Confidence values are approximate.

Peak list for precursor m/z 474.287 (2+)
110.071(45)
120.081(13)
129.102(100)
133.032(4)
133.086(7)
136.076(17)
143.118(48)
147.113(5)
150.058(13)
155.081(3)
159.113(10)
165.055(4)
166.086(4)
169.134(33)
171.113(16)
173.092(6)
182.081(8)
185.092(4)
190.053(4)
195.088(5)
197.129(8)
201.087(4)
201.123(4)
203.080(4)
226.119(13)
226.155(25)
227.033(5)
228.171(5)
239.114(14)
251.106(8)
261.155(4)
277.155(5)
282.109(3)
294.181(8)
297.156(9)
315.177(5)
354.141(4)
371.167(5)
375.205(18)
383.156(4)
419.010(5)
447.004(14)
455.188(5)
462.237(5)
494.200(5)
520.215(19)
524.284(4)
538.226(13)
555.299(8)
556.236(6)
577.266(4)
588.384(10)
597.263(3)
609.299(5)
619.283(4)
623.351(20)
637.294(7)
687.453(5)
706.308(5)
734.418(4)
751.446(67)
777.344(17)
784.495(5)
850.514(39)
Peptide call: PVKVRVSY [99%]
Modifications: none | Explained intensity: 26% | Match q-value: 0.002 | Source protein: Pre-mRNA-processing-splicing factor 8 (PRPF8, Q6P2Q9) | Protein positions: 440-447 | Neutral mass: 946.559 Da | Order taken from the database: R5-S7
Fragment matches: 136.076: immonium Y | 169.134: a2 | 182.081: y1 | 197.129: b2 | 524.284: y4 | 623.351: y5 | 734.418: y6-NH3 | 751.446: y6 | 850.514: y7
Probably co-isolated: GLAEDSPKM/2 at m/z 474.23, with 150.058: y1 | 171.113: b2 | 375.205: y3 | 462.237: y4 | 577.266: y5 | 706.308: y6 | 777.344: y7

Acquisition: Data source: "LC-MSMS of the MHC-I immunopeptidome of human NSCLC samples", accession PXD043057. The origin of the sample is Homo sapiens. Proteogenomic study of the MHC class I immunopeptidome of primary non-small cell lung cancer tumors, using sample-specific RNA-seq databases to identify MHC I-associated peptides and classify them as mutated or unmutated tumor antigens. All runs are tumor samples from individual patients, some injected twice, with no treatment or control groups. Conditions of this sample: material: lung tumor tissue; clinical group: non-small cell lung carcinoma; extract: MHC class I immunoprecipitation (W6/32), eluted peptides. Was there a digestion step? No, the peptides were measured without protease treatment. The data come from orbitrap.